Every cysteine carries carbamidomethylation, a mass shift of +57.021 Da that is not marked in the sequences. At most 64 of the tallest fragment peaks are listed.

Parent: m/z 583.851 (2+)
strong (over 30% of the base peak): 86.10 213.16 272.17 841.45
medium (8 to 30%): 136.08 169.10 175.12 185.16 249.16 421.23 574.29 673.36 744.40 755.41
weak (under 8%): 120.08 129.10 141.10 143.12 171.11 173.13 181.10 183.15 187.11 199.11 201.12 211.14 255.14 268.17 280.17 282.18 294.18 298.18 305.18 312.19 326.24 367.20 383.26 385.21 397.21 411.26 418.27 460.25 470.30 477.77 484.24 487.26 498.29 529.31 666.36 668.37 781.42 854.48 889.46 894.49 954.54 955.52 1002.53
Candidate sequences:
- VLLPAVSSQPR (firm, 99%)
Intensity explained: 72% | Cleavages seen: 8 of 10 | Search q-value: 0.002 | Observed mass: 1165.687 Da | Stretches of unproven order: V1-L2, S8-Q9
Fragment matches: 272.17 y2, 841.45 y8, 213.16 b2, 86.10 immonium L/I, 185.16 a2, 421.23 y8++, 169.10 internal PA, 574.29 y5, 673.36 y6, 744.40 y7, 175.12 y1, 141.10 internal PA-CO, 211.14 internal LP, 183.15 internal LP-CO, 268.17 internal PAV, 954.54 y9, 255.14 y2-NH3, 477.77 y9++, 487.26 y4, 171.11 internal AV, 326.24 b3, 143.12 internal AV-CO, 187.11 internal VS, 282.18 internal LPA

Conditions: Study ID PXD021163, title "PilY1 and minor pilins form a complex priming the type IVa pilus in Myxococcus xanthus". The sample originates from Myxococcus xanthus DK 1622. The sample: strain: DK1622 derivative. Proteins were subjected to digestion with trypsin. The spectra were recorded on Q Exactive.